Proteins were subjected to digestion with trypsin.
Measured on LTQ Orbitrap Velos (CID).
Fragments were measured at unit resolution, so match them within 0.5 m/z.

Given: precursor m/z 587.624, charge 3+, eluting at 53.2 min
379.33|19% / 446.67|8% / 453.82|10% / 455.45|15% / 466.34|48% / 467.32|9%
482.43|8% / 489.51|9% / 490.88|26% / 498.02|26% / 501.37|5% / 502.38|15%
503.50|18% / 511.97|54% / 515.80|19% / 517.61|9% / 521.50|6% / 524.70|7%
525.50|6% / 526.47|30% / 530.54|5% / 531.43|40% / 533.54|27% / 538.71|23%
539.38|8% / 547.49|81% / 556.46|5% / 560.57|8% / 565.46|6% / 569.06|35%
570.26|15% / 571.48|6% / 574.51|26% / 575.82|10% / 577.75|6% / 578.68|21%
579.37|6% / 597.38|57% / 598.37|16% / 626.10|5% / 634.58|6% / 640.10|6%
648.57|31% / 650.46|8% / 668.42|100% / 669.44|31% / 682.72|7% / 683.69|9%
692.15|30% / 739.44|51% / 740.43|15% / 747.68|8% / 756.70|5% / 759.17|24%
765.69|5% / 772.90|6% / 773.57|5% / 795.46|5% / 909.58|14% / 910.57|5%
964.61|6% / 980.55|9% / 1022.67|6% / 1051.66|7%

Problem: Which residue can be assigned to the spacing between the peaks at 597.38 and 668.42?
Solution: The match is alanine (A): gap 71.04, residue mass 71.04.

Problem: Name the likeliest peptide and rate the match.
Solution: LMGEHNINIAAMSFGR
ID confidence: 0.99
Other possibilities: none

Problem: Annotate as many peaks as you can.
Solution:
379.33,y3+
455.45,b8++
466.34,y4+
467.32,y4+ iso1
511.97,b9++
547.49,b10++
579.37,y5-H2O+
597.38,y5+
598.37,y5+ iso1
648.57,b12++
650.46,y6-H2O+
668.42,y6+
669.44,y6+ iso1
692.15,b13++
739.44,y7+
740.43,y7+ iso1
759.17,y14++
765.69,b14++
795.46,b7+
909.58,b8+
910.57,b8+ iso1
1022.67,b9+

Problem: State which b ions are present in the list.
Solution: b7, b8, b9, b10, b12, b13 and b14.

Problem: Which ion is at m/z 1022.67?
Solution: m/z 1022.67: b9+, the first 9 residues (LMGEHNINI), charge 1+.

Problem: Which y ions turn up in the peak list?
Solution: y3, y4, y5, y6, y7 and y14.

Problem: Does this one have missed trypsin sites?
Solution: Zero.